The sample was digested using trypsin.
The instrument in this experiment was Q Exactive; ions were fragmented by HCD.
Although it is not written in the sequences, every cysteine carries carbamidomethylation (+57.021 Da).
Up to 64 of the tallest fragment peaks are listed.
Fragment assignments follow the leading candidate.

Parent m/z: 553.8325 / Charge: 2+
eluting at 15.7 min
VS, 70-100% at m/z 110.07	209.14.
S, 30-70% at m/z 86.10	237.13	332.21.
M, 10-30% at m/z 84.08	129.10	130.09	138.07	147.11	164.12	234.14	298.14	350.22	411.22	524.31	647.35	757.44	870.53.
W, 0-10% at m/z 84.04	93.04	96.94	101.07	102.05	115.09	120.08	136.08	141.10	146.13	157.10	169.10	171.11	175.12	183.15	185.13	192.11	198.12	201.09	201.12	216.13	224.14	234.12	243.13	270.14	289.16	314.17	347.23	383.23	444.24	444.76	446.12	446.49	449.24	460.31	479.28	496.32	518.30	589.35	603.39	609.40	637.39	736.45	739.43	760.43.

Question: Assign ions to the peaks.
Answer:
- y1 +K, 147.11
- y2 +S, 234.14
- y3 +L, 347.23
- y4 +L, 460.31
- y5 +E, 589.35
- y7 +PA, 757.44
- y8 +L, 870.53
- b2 +HV, 237.13
- b3 +L, 350.22
- b5 +PA, 518.30
- b6 +E, 647.35
- b7 +L, 760.43
- y1-H2O, 129.10
- y1-NH3, 130.09
- y2-H2O, 216.13
- y7-H2O, 739.43
- b3-H2O, 332.21
- a2, 209.14
- int. PA-CO, 141.10
- int. PA, 169.10
- int. AE, 201.09
- int. LS, 201.12
- int. EL, 243.13
- int. PAE, 298.14
- int. AEL, 314.17
- int. LPAE, 411.22
- int. PAELL, 524.31
- E-H2O immonium, 84.04
- K-NH3 immonium, 84.08
- L/I immonium, 86.10
- E immonium, 102.05
- H immonium, 110.07

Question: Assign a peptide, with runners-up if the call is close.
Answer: HVLPAELLSK
Est. probability: 0.99

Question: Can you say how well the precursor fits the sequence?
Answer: The mass error is +0.8 ppm, as the calculated m/z is 553.8320.

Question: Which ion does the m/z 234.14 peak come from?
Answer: For m/z 234.14, the assignment is y2: the last 2 residues (SK), charge 1+.

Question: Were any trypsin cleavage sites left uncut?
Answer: None.

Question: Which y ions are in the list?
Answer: y1, y2, y3, y4, y5, y7 and y8.